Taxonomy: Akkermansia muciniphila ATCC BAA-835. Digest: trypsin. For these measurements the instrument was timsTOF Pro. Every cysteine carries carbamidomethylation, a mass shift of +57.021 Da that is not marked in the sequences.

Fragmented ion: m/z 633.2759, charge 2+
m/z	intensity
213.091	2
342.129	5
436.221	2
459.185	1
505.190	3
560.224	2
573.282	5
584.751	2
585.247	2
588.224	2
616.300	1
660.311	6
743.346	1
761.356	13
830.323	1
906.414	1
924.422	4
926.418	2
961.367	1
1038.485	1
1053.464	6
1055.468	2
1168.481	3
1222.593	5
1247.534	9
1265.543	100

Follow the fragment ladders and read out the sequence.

The 2+ precursor ion, m/z 633.2759, has neutral mass 1264.537 Da.

y series, C-terminal end first, starting from the mass of water plus a proton (19.018):
y? 436.221: +417.203 = a gap of unknown composition
y? 573.282: +137.061 = H
y? 660.311: +87.029 = S
y? 761.356: +101.045 = T
y? 924.422: +163.066 = Y
y? 1053.464: +129.042 = E
y? 1168.481: +115.017 = D
Subtracting the last y ion from MH+: 97.06 = P

From the N-terminus, the b series, with one proton (1.007) as its origin:
b2 213.091: +212.084 = a mass that would fit D + P
b3 342.129: +129.038 = E
b4 505.190: +163.061 = Y
b? 830.323: +325.133 = a gap of unknown composition
b? 961.367: +131.044 = M
What remains between the final b ion and the whole peptide (MH+, less water)? 286.17 = a gap of unknown composition

Putting the steps together: PDEYTSHM{286.17}. This is not a full sequence.

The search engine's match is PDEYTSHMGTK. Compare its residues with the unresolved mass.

286.17: GTK, 286.164 by calculation
Total: 1264.539 Da calculated, 1264.537 Da from the precursor.

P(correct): 99%
Interpreted peaks: 213.091 [b2]; 342.129 [b3]; 436.221 [y4]; 505.190 [b4]; 560.224 [b10(2+)]; 573.282 [y5]; 584.751 [y10(2+)]; 585.247 [y10(2+) iso1]; 588.224 [b5-H2O]; 660.311 [y6]; 743.346 [y7-H2O]; 761.356 [y7]; 830.323 [b7]; 906.414 [y8-H2O]; 924.422 [y8]; 961.367 [b8]; 1053.464 [y9]; 1168.481 [y10]; 1265.543 [precursor]